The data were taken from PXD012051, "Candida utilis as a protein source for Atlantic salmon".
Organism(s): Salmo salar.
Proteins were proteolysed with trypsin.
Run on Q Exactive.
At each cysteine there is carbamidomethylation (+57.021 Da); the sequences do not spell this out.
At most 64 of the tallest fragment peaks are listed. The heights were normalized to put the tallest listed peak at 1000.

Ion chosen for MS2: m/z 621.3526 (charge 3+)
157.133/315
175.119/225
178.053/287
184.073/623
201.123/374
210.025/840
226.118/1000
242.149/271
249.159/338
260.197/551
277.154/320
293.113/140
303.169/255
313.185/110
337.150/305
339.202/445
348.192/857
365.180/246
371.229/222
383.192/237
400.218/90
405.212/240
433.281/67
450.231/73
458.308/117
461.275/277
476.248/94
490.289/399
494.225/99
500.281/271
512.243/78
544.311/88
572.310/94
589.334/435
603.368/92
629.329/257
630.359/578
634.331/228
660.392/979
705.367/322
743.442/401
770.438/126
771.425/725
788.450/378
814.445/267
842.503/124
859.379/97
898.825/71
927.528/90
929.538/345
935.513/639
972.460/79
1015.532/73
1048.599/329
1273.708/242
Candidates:
* LAYLQPQLFQGLTELK: 98%
Precursor mass error: +0.6 ppm; Intensity explained: 59%; Backbone bonds with an ion: 10 of 15
Fragment ions: 157.133 a2; 226.118 QP internal; 242.149 LQ internal; 249.159 YL-CO internal; 260.197 y2; 277.154 YL internal; 339.202 LQP internal; 348.192 b3; 371.229 y3-H2O; 400.218 QGLT internal; 405.212 YLQ internal; 433.281 a4; 461.275 b4; 476.248 AYLQ internal; 490.289 y4; 572.310 b5-NH3; 589.334 b5; 603.368 y5; 660.392 y6; 770.438 y7-H2O; 771.425 y7-NH3; 788.450 y7; 814.445 b7; 927.528 b8; 935.513 y8; 1048.599 y9; 1273.708 y11
Probably co-isolated: ISLSVLGDILGR/2 at m/z 621.87, with 175.119 y1; 201.123 b2; 458.308 y4; 630.359 y6; 743.442 y7; 842.503 y8; 929.538 y9